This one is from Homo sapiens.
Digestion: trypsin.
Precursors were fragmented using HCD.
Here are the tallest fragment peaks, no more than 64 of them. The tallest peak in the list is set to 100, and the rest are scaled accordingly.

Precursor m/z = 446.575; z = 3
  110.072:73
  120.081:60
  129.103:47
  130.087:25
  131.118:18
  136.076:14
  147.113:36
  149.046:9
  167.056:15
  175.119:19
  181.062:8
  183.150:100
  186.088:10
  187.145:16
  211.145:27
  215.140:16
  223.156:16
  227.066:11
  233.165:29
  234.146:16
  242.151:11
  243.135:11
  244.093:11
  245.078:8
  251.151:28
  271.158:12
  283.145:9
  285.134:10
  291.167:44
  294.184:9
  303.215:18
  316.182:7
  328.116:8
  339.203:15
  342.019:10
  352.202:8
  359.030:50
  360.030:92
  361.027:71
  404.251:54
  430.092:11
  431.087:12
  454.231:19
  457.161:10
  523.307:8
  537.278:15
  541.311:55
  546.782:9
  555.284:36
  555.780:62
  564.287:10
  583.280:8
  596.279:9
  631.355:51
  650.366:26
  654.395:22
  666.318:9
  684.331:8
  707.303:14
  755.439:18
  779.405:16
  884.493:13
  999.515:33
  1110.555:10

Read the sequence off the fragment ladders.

Converting the precursor at m/z 446.575 (3+) to neutral mass gives 1336.703 Da.

y ions: C-terminus first, starting mass water plus a proton (19.018):
y1 147.113: +128.095 = K
y2 234.146: +87.033 = S
y3 291.167: +57.021 = G
y4 404.251: +113.084 = L/I
y5 541.311: +137.060 = H
y6 654.395: +113.084 = L/I
y7 755.439: +101.044 = T
y8 884.493: +129.054 = E
y9 999.515: +115.022 = possibly D
Remainder from the last y ion to MH+: 338.20 = a gap, not read here

The b-ion series, read from the N-terminus, with a start of 1.007 (one proton):
b2 211.145: +210.138 = a gap consistent with L/I + P
b3 339.203: +128.058 = Q
b4 454.231: +115.028 = possibly D

The steps fix {210.138}Q{115.028}ETLHLGSK, where a mass stands for residues that they leave open. Read L as L or I.

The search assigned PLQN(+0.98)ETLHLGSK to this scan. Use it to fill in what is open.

210.138 = PL (calculated 210.137)
115.028 = N(+0.98) (calculated 115.027)
The peptide's calculated mass is 1336.699 Da.

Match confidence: confident
Fragment assignments:
110.07: immonium H
129.10: y(1)-H2O
130.09: y(1)-NH3
147.11: y(1)
183.15: a(2)
187.15: internal TL-CO
211.15: b(2)
215.14: internal TL
223.16: internal LH-CO
227.07: internal N(+0.98)E-H2O
234.15: y(2)
242.15: internal LQ
244.09: internal QN(+0.98)
245.08: internal N(+0.98)E
251.15: internal LH
271.16: y(5)++
291.17: y(3)
339.20: b(3)
352.20: internal TLH
404.25: y(4)
454.23: b(4)
541.31: y(5)
555.28: y(10)-H2O++
555.78: y(10)-NH3++
564.29: y(10)++
654.40: y(6)
755.44: y(7)
884.49: y(8)
999.52: y(9)
1110.56: y(10)-NH3